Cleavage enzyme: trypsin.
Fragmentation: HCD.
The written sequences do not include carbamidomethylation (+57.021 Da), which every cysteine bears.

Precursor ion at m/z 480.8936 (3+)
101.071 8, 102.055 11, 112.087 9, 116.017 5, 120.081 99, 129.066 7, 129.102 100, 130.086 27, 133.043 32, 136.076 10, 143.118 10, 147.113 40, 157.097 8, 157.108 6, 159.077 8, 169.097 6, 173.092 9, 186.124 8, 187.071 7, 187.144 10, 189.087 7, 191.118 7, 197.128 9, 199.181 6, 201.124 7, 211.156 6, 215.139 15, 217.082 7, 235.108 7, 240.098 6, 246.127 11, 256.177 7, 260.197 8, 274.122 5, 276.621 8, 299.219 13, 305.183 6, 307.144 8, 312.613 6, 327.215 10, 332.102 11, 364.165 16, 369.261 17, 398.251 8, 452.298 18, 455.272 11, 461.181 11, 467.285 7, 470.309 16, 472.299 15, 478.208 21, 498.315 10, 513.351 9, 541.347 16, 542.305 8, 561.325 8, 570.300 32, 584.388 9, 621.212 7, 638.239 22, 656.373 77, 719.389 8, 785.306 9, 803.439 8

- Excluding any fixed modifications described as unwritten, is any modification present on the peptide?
  No, none to report.

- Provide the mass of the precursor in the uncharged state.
  1439.659 Da = 3 × (m/z − 1.00728).

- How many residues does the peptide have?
  The peptide is 12 residues long.

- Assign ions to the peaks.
  147.11 is y1 | 307.14 is y2 | 364.17 is y3 | 478.21 is y4 | 638.24 is y5 | 785.31 is y6 | 256.18 is b2 | 369.26 is b3 | 470.31 is b4 | 541.35 is b5 | 656.37 is b6 | 803.44 is b7 | 129.10 is y1-H2O | 130.09 is y1-NH3 | 461.18 is y4-NH3 | 621.21 is y5-NH3 | 120.08 is b2-NH3++ | 452.30 is b4-H2O | 513.35 is a5 | 159.08 is int. AD-CO | 173.09 is int. TA | 187.07 is int. AD | 187.14 is int. LT-CO | 197.13 is int. LT-H2O | 215.14 is int. LT | 332.10 is int. CNG | 112.09 is Imm-R-NH3 | 133.04 is Imm-C(cam)

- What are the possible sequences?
  RVLTADFCNGCK 99%

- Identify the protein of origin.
  Uncharacterized aarF domain-containing protein kinase 5 (Adck5, Q80V03), residues 311 to 322.

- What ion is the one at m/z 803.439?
  The peak at m/z 803.439 is assigned to b7, which represents the first 7 residues (RVLTADF), charge 1+.